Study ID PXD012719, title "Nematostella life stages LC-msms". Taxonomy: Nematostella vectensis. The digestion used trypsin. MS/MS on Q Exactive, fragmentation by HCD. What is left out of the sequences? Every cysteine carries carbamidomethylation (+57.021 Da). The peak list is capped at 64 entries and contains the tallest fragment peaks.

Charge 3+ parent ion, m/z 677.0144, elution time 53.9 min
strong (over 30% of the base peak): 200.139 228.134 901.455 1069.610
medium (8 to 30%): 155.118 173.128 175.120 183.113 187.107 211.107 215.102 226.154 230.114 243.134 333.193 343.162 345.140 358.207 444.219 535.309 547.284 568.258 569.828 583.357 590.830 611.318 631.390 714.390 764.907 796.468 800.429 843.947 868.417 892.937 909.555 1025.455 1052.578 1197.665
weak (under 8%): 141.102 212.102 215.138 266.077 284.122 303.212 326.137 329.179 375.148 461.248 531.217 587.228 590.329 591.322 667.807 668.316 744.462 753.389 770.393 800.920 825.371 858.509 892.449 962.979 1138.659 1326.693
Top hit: NLDSATTEQPNNISQIKR
Certainty: almost certain, 99%
Elemental formula: C83H141N27O32
Calculated mass: 2028.0236 Da
Matched intensity: 56%
Bonds covered: 13 of 17
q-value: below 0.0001
Species: Nematostella vectensis
Neutral mass: 2028.021 Da
What each peak is:
175.12,y1
200.14,a2
211.11,b2-NH3
212.10,int. PN
228.13,b2
303.21,y2
326.14,b3-NH3
329.18,int. ISQ
343.16,b3
375.15,int. DSAT
535.31,y9 2+
590.33,y10-H2O 2+
590.83,y10-NH3 2+
631.39,y5
714.39,y12 2+
744.46,y6
764.91,y13 2+
800.43,y14 2+
843.95,y15 2+
858.51,y7
892.45,y16-H2O 2+
892.94,y16-NH3 2+
901.46,y16 2+
1052.58,y9-NH3
1069.61,y9
1197.67,y10
1326.69,y11
Probably mixed in: DVTQLNVPKPNK, charge 2, m/z 676.88; its peaks: b2 215.10, y3 358.21, y5 583.36, y7 796.47, y8 909.56, y10 1138.66